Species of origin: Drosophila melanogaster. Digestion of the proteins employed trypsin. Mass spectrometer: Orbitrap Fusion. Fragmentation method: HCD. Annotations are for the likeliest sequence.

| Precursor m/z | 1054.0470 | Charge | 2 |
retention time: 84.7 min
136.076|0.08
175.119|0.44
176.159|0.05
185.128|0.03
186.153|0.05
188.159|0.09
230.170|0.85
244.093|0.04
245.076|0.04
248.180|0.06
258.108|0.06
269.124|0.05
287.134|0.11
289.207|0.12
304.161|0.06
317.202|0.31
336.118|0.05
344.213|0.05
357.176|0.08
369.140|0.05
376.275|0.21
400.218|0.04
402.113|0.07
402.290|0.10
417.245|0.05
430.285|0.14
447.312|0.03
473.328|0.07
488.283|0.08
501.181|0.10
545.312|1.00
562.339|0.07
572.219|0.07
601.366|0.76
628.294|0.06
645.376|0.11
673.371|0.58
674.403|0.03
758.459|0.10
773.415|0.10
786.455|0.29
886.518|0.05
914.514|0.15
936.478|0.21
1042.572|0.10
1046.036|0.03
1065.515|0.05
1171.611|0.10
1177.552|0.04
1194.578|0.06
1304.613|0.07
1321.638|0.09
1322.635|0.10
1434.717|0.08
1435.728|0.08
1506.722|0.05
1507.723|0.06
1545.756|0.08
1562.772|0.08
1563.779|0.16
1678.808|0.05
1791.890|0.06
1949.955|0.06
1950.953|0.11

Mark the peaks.
175.119 y1 +R
304.161 y2 +E
417.245 y3 +I
488.283 y4 +A
601.366 y5 +L
773.415 y7 +GD
936.478 y8 +Y
1065.515 y9 +E
1321.638 y11 +QQ
1434.717 y12 +I
1562.772 y13 +Q
317.202 b1 +[TMT6plex]-S
430.285 b2 +L
545.312 b3 +D
673.371 b4 +Q
786.455 b5 +I
914.514 b6 +Q
1042.572 b7 +Q
1171.611 b8 +E
1506.722 b11 +YGD
287.134 y2-NH3
400.218 y3-NH3
1304.613 y11-NH3
1545.756 y13-NH3
289.207 a1
402.290 a2
645.376 a4
758.459 a5
886.518 a6
185.128 internal LA
244.093 internal DQ
258.108 internal QE
336.118 internal YGD
357.176 internal LDQ
136.076 imm(Y)
230.170 cleaved tag
1322.635 y11 M+1
1435.728 y12 M+1
1507.723 b11 M+1

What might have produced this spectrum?
[TMT6plex]-SLDQIQQEYGDLAIER, 0.99

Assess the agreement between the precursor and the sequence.
That is an error of -0.1 ppm, since the calculated m/z is 1054.0471.

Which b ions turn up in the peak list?
b1, b2, b3, b4, b5, b6, b7, b8 and b11.

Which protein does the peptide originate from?
GST-containing FLYWCH zinc-finger protein (gfzf, Q6NP69), residues 697 to 712.